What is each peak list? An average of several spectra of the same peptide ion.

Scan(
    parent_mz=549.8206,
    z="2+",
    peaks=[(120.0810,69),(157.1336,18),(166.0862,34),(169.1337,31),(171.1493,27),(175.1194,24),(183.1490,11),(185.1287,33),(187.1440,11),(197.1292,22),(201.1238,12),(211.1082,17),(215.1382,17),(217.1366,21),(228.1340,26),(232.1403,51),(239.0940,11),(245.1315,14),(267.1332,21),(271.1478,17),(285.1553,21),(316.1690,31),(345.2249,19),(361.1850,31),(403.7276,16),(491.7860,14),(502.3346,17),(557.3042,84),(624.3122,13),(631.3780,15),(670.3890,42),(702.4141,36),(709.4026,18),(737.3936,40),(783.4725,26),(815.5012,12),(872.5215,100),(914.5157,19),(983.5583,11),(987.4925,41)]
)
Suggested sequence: LAMILPLDGR (99%)
Modified residues: none; Monoisotopic mass: 1097.6267 Da; Matched intensity: 30%; Bond coverage: 6 of 9; Source protein: Protein YcgL (ycgL, P0AB43); Organism: Escherichia coli; Order taken from the database: L1-A2, P6-D8
Peaks accounted for: 157.1336: a2, 175.1194: y1, 185.1287: b2, 232.1403: y2, 316.1690: b3, 557.3042: y5, 670.3890: y6, 783.4725: y7, 914.5157: y8

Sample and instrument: Taxonomy: Escherichia coli. Fragmented by HCD.